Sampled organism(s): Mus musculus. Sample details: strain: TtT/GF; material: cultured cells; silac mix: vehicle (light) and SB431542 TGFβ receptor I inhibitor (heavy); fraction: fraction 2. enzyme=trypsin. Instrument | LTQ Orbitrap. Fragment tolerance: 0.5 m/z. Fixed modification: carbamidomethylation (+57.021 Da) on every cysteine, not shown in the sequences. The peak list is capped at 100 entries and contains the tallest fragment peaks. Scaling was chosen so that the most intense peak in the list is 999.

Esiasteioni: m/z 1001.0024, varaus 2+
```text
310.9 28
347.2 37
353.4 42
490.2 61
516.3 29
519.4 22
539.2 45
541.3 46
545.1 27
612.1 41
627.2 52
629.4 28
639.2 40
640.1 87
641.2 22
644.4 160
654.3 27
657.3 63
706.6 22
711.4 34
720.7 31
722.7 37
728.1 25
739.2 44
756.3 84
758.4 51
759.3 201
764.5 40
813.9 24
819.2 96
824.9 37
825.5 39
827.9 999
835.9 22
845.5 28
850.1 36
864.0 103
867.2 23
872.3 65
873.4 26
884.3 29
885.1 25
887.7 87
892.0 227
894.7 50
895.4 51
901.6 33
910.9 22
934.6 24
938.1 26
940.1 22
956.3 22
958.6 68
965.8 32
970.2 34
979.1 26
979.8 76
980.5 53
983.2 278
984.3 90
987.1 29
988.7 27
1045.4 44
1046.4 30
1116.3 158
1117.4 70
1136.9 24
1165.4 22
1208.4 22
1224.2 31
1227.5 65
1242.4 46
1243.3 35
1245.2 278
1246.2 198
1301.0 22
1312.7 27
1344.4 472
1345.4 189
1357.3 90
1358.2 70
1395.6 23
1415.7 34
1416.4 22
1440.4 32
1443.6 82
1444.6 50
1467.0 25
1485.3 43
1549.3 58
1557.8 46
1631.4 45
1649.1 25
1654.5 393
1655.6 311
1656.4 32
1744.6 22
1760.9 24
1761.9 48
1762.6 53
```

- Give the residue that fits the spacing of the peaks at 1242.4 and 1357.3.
  The match is aspartate (D): gap 114.9, residue mass 115.0.

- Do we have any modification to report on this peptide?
  Yes, modified as follows: a heavy SILAC label on K18.

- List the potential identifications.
  AFGAPNVVEDEIDQYLSK(+6) (confidence 99%)

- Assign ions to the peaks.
  y14²⁺: 827.9
y11: 1344.4
y14: 1654.5
y14+i: 1655.6
b10-NH3 or y8-H2O: 983.2
y10: 1245.2
y16²⁺: 892.0
y6: 759.3
y10+i: 1246.2
y11+i: 1345.4
y5: 644.4
y9: 1116.3
y14-H2O²⁺ or y14-NH3²⁺: 819.2
b13: 1357.3
b7-NH3: 640.1
b8: 756.3
y12: 1443.6
y9+i: 1117.4
b13+i: 1358.2
y7: 872.3
y10-H2O: 1227.5
b7: 657.3
y5-NH3: 627.2
y12+i: 1444.6
b12: 1242.4
b8-NH3: 739.2
b7-H2O: 639.2
b4: 347.2
b12+i: 1243.3
y4: 516.3
y7+i: 873.4
b9-H2O: 867.2
b16-NH3: 1744.6
b7-NH3+i: 641.2